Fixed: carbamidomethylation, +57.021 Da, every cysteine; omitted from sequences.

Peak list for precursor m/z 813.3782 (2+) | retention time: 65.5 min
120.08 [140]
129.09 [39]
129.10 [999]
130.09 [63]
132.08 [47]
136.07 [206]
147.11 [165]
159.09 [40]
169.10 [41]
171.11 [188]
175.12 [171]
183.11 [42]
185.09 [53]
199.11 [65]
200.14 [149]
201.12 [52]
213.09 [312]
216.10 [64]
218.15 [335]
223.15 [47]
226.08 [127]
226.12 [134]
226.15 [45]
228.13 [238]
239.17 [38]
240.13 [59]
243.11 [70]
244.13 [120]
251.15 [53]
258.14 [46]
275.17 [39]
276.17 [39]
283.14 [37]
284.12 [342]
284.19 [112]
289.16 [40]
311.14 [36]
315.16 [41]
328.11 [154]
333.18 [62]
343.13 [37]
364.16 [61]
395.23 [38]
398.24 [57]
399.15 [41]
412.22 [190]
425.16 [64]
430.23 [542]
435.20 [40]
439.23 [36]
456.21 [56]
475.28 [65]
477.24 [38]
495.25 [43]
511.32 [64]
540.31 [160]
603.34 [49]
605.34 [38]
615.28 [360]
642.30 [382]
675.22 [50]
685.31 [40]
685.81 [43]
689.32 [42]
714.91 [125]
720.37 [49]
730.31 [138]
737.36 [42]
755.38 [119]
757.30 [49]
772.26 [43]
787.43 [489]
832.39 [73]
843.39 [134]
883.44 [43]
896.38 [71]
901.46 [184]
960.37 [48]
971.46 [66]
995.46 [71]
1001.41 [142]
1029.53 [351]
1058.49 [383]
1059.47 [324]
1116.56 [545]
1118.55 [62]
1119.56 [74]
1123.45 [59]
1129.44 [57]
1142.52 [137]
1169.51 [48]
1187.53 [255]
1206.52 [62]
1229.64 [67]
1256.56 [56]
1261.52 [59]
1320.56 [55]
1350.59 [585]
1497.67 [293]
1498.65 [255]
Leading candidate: KFYESQIDYYNR
Match probability: 90%
Modifications: none
Chemical formula: C75H104N18O23
Calculated monoisotopic mass: 1624.7522 Da
Precursor mass error: -6.3 ppm
Share of listed intensity explained: 23%
Protein's organism: Mytilus edulis
Residues whose order the peaks leave open: none
Interpreted peaks: {"F immonium": 120.08, "Y immonium": 136.07, "y1": 175.12, "b2": 276.17, "y2": 289.16, "y3-17": 435.20, "b3": 439.23, "y4": 615.28, "y5": 730.31, "y6": 843.39, "y7": 971.46, "y8": 1058.49, "y9-18": 1169.51, "y9": 1187.53, "b10-17": 1320.56, "y10": 1350.59, "y11": 1497.67}
Probable co-eluting peptide: AVLNLSGANPSQTVQK/2 at m/z 813.94, with y1 147.11, b2 171.11, y2 275.17, b3 284.19, b4 398.24, y4 475.28, b5 511.32, y5 603.34, y7 787.43, y8 901.46, y10 1029.53, y11 1116.56, y12 1229.64

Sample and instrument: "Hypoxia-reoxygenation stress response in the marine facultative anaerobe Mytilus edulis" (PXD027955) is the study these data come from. Organism: Mytilus edulis. Recorded for this sample: material: digestive gland mitochondria; extract: phosphoprotein enrichment; treatment: normoxic control. The sample was digested using trypsin. MS/MS acquired on Q Exactive.